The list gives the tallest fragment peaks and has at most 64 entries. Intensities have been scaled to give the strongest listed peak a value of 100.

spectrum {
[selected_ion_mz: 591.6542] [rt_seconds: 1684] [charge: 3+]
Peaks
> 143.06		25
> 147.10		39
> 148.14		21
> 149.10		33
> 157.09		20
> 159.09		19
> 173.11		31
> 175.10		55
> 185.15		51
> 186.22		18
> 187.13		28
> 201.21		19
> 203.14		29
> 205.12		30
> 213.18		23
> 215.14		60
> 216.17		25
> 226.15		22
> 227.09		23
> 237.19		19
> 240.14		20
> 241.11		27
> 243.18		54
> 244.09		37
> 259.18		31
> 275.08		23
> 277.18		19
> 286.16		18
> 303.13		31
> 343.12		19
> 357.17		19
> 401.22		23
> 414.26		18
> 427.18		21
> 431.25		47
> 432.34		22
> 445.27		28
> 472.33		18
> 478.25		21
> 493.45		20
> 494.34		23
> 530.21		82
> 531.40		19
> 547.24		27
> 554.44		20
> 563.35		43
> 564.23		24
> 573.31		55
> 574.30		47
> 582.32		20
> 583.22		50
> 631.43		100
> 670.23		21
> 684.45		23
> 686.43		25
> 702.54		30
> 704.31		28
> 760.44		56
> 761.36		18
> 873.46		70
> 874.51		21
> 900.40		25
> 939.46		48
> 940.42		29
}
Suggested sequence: SSQKVSSPVLETVQQR
ID confidence: near certain, 99%
Formula: C74H129N23O27 | Precursor error: -1.2 ppm | Share of listed intensity explained: 34% | Bonds covered: 5 of 15 | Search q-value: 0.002 | Protein match: Serine/arginine repetitive matrix protein 2 (Srrm2, Q8BTI8) | Position in protein: 1354-1369 | Precursor neutral mass: 1771.941 Da | Termini: one end was not made by the enzyme | Order taken from the database: S1-S7, T12-R16
Identified fragments: 631.43 [y5]; 530.21 [y4 or b5]; 873.46 [y7]; 760.44 [y6]; 175.10 [y1 or b2]; 431.25 [y3 or b4]; 147.10 [a2]; 303.13 [y2 or b3]; 704.31 [b7]; 900.40 [b9]; 275.08 [a3]; 401.22 [b8^2]; 874.51 [y7 M+1]; 157.09 [b2-H2O or y1-H2O]; 286.16 [y2-NH3 or b3-NH3]; 761.36 [y6 M+1]; 414.26 [y3-NH3 or b4-NH3]

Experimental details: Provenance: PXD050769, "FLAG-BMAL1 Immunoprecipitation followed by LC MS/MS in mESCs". The biological source of the sample is Mus musculus. Experimental condition: strain: embryonic stem cells; material: nuclear extract; genotype: FLAG-BMAL1 expressing; treatment: anti-FLAG immunoprecipitation; extract: anti-FLAG pull-down, on-bead tryptic digest. The proteins underwent trypsin digestion. Run on LTQ Orbitrap, fragmented with HCD. Expect fragment mass errors of up to 0.5 m/z.